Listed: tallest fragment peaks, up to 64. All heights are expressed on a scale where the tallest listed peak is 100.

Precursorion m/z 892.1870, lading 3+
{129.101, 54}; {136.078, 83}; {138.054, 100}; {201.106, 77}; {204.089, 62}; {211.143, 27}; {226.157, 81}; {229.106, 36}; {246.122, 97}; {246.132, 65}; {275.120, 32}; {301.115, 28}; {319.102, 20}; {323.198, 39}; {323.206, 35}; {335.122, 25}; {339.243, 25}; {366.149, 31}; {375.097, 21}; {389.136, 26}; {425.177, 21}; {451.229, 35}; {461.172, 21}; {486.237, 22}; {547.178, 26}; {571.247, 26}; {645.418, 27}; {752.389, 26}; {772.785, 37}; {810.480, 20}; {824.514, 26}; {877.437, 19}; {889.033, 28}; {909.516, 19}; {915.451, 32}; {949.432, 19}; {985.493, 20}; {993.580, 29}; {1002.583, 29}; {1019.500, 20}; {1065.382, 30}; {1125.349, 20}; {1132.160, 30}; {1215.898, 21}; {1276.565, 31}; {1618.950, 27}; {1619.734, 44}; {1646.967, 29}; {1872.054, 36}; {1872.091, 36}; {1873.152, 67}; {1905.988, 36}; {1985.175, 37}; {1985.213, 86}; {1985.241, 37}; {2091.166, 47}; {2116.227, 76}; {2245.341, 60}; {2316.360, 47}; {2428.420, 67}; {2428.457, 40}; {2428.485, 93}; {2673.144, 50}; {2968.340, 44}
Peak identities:
  246.132 y2
  909.516 y16^2
  211.143 b2
  339.243 b3
  1873.152 b17
  993.580 b18^2
  2245.341 b20
  2316.360 b21
Match: LPKPPKPVSKMRMATPLLMQALPM-[Amidated] - highly likely, 90%
Mods: amidation on the C-terminus | Elemental formula: C121H212N32O27S4 | Mass error: +11.6 ppm | Backbone bonds with an ion: 8 of 23 | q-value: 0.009 | Precursor neutral mass: 2673.539 Da | Order not fixed by the main ion series: L1-P2, P4-V8, S9-L17, M19-Q20, P23-M24

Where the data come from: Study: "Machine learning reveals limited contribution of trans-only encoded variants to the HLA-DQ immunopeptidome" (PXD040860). Origin (species): Homo sapiens. The sample: run type: fraction series; strain: IHW09023; material: HLA-homozygous B lymphoblastoid cells; medium: RPMI with 15% fetal bovine serum and sodium pyruvate; extract: HLA-DQ-bound peptides (SPVL3 antibody affinity eluate); fraction: RP-HPLC fraction 24. Enzyme: none (no digestion step). Analysis was carried out on TripleTOF 5600.